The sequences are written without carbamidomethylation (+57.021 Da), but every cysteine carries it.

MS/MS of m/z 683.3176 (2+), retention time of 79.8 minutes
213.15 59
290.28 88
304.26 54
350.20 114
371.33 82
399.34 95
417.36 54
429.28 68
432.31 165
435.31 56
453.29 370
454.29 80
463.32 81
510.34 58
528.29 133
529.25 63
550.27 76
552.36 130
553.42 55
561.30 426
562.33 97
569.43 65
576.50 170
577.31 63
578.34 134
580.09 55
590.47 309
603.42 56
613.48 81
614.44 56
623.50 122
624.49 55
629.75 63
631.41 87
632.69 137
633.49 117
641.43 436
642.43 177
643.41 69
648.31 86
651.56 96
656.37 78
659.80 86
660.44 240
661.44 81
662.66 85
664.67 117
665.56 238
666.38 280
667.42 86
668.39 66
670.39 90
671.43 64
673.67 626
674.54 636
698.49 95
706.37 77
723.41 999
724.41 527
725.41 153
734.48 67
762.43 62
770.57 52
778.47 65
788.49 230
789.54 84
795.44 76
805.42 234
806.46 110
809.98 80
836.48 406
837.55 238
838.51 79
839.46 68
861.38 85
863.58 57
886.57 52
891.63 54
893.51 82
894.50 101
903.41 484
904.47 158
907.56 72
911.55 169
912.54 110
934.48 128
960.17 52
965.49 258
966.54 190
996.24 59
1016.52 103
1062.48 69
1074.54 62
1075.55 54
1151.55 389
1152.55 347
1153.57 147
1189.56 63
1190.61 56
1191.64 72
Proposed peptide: ADYLDQVEQER
Confidence: high, 99%
Mods: none
Intensity explained: 29%
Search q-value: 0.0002
Precursor neutral mass: 1364.621 Da
What each peak is: [(674.54, "p-H2O++"), (903.41, "y7"), (561.30, "y4"), (590.47, "y9++"), (660.44, "y5"), (805.42, "b7"), (788.49, "y6"), (432.31, "y3"), (904.47, "y7 iso1"), (578.34, "b5"), (934.48, "b8"), (350.20, "b3"), (806.46, "b7 iso1"), (1016.52, "y8"), (562.33, "y4 iso1"), (789.54, "y6 iso1"), (661.44, "y5 iso1"), (463.32, "b4"), (706.37, "b6"), (550.27, "a5"), (1191.64, "b10"), (1062.48, "b9"), (435.31, "a4"), (304.26, "y2")]

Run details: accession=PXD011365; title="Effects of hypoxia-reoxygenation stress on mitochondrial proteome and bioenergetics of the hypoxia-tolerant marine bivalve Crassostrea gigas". Material from Magallana gigas was analysed. Sample conditions: material: gill mitochondria; extract: phosphoprotein-enriched mitochondrial proteins. Proteins were digested with trypsin. Acquired with CID fragmentation. Low-resolution MS/MS; allow 0.5 m/z on fragment masses.